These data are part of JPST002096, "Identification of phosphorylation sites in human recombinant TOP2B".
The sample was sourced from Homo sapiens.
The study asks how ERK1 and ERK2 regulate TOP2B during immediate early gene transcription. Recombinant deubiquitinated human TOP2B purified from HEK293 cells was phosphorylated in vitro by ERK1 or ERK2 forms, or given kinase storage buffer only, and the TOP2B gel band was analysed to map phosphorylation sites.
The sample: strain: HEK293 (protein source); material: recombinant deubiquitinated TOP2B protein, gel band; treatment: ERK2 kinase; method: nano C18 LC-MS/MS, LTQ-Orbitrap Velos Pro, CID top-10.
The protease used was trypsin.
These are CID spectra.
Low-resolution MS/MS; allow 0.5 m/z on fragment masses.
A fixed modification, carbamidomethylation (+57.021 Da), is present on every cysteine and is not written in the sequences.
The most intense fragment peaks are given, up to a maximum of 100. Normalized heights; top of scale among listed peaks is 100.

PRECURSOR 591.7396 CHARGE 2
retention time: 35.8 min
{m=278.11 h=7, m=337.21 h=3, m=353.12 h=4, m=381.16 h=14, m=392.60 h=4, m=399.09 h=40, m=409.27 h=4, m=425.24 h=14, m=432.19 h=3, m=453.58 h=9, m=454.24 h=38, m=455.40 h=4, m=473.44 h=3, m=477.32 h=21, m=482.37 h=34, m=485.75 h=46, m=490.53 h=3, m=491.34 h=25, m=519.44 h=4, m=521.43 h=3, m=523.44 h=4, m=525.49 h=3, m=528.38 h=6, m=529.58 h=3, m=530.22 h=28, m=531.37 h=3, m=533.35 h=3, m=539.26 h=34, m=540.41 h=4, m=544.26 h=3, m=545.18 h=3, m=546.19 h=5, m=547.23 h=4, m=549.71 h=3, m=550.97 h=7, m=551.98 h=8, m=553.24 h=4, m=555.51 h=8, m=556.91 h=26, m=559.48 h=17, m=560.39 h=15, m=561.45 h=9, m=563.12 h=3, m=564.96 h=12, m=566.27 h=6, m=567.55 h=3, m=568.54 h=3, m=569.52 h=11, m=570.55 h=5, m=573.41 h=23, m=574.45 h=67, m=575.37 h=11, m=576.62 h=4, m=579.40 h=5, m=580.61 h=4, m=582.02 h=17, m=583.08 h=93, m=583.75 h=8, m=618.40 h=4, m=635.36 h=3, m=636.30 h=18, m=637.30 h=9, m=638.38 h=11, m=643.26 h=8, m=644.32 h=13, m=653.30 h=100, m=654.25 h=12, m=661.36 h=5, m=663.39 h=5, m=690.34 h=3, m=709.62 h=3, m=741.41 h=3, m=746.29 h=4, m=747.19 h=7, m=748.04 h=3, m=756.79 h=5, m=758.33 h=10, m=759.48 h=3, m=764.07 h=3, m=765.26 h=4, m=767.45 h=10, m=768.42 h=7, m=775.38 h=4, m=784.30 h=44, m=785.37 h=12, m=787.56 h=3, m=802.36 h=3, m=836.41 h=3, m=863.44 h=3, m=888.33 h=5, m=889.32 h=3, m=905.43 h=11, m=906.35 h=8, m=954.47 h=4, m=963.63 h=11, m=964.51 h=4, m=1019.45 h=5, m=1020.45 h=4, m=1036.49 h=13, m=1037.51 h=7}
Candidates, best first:
#1 [Gln->pyro-Glu]-QTWMNNM[Oxidation]MK	very strong
Modified residues: cyclisation to pyroglutamate on the N-terminus and oxidation on M7
Molecular formula: C49H75N13O15S3
Monoisotopic mass: 1181.4668 Da
Error: -1.8 ppm
Intensity explained: 48%
From protein: DNA topoisomerase 2-beta (TOP2B, Q02880)
Precursor neutral mass: 1181.465 Da
Residues whose order the peaks leave open: Q1-T2
Ion assignments:
y2: 278.11
b3-H2O: 381.16
b3: 399.09
y3: 425.24
y7++: 485.75
b4: 530.22
b4 isotope: 531.37
y4: 539.26
y4 isotope: 540.41
precursor-H2O++: 583.08
y5-NH3: 636.30
y5-NH3 isotope: 637.30
b5: 644.32
y5: 653.30
y5 isotope: 654.25
b6: 758.33
b6 isotope: 759.48
y6: 784.30
y6 isotope: 785.37
b7-NH3: 888.33
b7-NH3 isotope: 889.32
b7: 905.43
b7 isotope: 906.35
b8-NH3: 1019.45
b8: 1036.49
b8 isotope: 1037.51